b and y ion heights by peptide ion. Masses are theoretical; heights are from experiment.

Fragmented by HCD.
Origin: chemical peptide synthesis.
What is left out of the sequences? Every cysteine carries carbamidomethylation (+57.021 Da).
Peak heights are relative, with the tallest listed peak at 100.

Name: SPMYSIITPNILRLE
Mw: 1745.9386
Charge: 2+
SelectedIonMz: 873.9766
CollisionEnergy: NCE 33
masses: [148.060, 185.092, 316.133, 417.246, 479.196, 530.330, 566.228, 679.312, 854.509, 955.557, 1068.641, 1181.725, 1268.757, 1431.821]
heights: [10, 6, 20, 9, 19, 11, 13, 9, 82, 94, 100, 43, 57, 37]
label: ["y1", "b2", "b3", "y3", "b4", "y4", "b5", "b6", "y7", "y8", "y9", "y10", "y11", "y12"]

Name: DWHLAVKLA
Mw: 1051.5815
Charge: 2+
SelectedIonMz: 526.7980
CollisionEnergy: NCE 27
masses: [203.139, 302.114, 331.234, 376.245, 425.732, 430.302, 439.172, 469.285, 482.274, 501.340, 552.257, 614.424, 623.294, 722.362, 751.482, 850.457]
heights: [45, 8, 21, 100, 13, 8, 58, 45, 98, 27, 27, 35, 35, 55, 22, 27]
label: ["y2", "b2", "y3", "y7(2+)", "b7(2+)", "y4", "b3", "y8(2+)", "b8(2+)", "y5", "b4", "y6", "b5", "b6", "y7", "b7"]

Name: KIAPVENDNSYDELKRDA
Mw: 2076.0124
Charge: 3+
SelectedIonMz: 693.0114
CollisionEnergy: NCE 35
masses: [313.223, 361.183, 423.719, 489.278, 602.362, 731.405, 784.845, 846.432, 882.905, 918.424, 1009.495, 1096.527, 1210.570]
heights: [28, 55, 18, 49, 36, 82, 35, 78, 100, 46, 39, 37, 26]
label: ["b3", "y3", "y7(2+)", "y4", "y5", "y6", "y13(2+)", "y7", "y15(2+)", "y16(2+)", "y8", "y9", "y10"]

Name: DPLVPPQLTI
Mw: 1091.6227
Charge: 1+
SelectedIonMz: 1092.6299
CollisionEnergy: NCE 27
masses: [213.087, 326.171, 425.239, 522.292, 571.345, 668.398, 767.466, 860.488, 961.535]
heights: [1, 5, 2, 1, 2, 100, 2, 1, 1]
label: ["b2", "b3", "b4", "b5", "y5", "y6", "y7", "b8", "b9"]

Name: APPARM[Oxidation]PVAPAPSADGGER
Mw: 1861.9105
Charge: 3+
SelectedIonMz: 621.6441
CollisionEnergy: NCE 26
masses: [169.097, 175.119, 266.150, 320.665, 337.187, 361.183, 369.192, 394.680, 418.204, 418.726, 430.199, 454.245, 478.725, 493.288, 502.771, 514.244, 533.231, 538.289, 586.816, 604.269, 612.304, 630.332, 640.324, 665.850, 685.822, 691.301, 723.364, 763.873, 788.353, 799.391, 836.445, 844.907, 847.918, 859.390, 896.444, 907.482, 956.443, 1004.535, 1027.480, 1075.572, 1126.549, 1223.601]
heights: [27, 1, 2, 2, 1, 1, 1, 67, 10, 29, 3, 51, 41, 1, 15, 10, 4, 23, 1, 5, 1, 1, 2, 1, 1, 8, 1, 1, 63, 3, 11, 1, 100, 8, 2, 45, 46, 1, 15, 14, 1, 1]
label: ["b2", "y1", "b3", "b6(2+)", "b4", "y3", "b7(2+)", "y8(2+)", "y4", "b8(2+)", "y9(2+)", "b9(2+)", "y10(2+)", "b5", "b10(2+)", "y11(2+)", "y5", "b11(2+)", "b12(2+)", "y6", "y13(2+)", "b13(2+)", "b6", "b14(2+)", "y14(2+)", "y7", "b15(2+)", "y15(2+)", "y8", "y16(2+)", "b8", "b18(2+)", "y17(2+)", "y9", "y18(2+)", "b9", "y10", "b10", "y11", "b11", "y12", "y13"]

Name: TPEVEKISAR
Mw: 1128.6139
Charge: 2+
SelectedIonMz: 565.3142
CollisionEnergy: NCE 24
masses: [175.119, 199.108, 246.156, 328.150, 333.188, 399.224, 401.743, 427.219, 446.272, 466.264, 514.790, 574.367, 684.356, 703.410, 797.440, 802.478, 931.521]
heights: [5, 17, 2, 23, 16, 7, 3, 23, 18, 59, 100, 28, 9, 53, 8, 28, 29]
label: ["y1", "b2", "y2", "b3", "y3", "b7(2+)", "y7(2+)", "b4", "y4", "y8(2+)", "y9(2+)", "y5", "b6", "y6", "b7", "y7", "y8"]

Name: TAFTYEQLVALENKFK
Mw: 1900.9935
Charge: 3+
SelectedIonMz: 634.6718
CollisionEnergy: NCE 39
masses: [147.113, 173.092, 294.181, 320.160, 389.727, 422.276, 425.245, 536.319, 584.271, 665.362, 713.314, 741.404, 778.446, 791.927, 841.373, 849.483, 948.551, 1061.635, 1189.694, 1318.737]
heights: [11, 88, 25, 16, 4, 19, 5, 39, 3, 36, 5, 2, 42, 3, 5, 100, 55, 32, 12, 8]
label: ["y1", "b2", "y2", "b3", "y6(2+)", "y3", "y7(2+)", "y4", "b5", "y5", "b6", "y12(2+)", "y6", "y13(2+)", "b7", "y7", "y8", "y9", "y10", "y11"]

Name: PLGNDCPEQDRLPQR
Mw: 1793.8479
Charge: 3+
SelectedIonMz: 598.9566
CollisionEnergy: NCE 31
masses: [175.119, 211.144, 268.166, 335.211, 382.208, 400.230, 456.754, 497.235, 569.802, 649.817, 698.320, 707.331, 764.352, 792.863, 849.405]
heights: [4, 10, 3, 4, 3, 2, 3, 3, 6, 23, 2, 7, 8, 100, 44]
label: ["y1", "b2", "b3", "y5(2+)", "b4", "y3", "y7(2+)", "b5", "y9(2+)", "y10(2+)", "b12(2+)", "y11(2+)", "y12(2+)", "y13(2+)", "y14(2+)"]

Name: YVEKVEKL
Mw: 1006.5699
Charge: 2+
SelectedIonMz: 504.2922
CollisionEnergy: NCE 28
masses: [132.102, 260.197, 263.139, 308.705, 373.226, 389.239, 392.182, 422.761, 438.745, 488.308, 520.277, 616.403, 619.345, 745.445, 748.388, 844.514, 876.483]
heights: [14, 21, 66, 1, 10, 10, 10, 23, 20, 16, 5, 23, 12, 100, 20, 21, 6]
label: ["y1", "y2", "b2", "y5(2+)", "y6(2+)", "y3", "b3", "y7(2+)", "b7(2+)", "y4", "b4", "y5", "b5", "y6", "b6", "y7", "b7"]